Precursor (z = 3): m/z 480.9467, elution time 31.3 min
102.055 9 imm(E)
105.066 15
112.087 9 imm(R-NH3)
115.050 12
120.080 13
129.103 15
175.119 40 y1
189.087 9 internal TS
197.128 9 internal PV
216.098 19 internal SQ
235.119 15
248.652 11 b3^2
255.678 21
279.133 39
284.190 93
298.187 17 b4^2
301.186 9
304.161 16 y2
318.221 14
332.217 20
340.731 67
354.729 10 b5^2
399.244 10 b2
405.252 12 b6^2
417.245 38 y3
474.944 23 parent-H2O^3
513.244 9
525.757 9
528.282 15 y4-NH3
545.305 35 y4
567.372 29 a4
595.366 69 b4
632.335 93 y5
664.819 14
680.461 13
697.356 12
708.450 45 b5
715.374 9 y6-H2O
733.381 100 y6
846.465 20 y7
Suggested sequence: RK(gg)PVLTSQLER
Assignment confidence: 99%
Mods: a diglycine remnant of ubiquitin on K2 | Elemental formula: C61H109N21O19 | Theoretical neutral mass: 1439.8209 Da | Mass error: -1.8 ppm | Matched intensity: 62% | Bonds covered: 9 of 10 | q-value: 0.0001 | Organism: Mus musculus | Precursor neutral mass: 1439.818 Da | Residues whose order the peaks leave open: R1-K2

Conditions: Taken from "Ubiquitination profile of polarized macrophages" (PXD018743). The sample originates from Mus musculus. Experimental condition: material: macrophages; treatment: lipopolysaccharide; extract: K-ε-GG ubiquitin remnant peptide enrichment. Peptides were produced with trypsin as the protease. MS/MS on Q Exactive, fragmentation by HCD.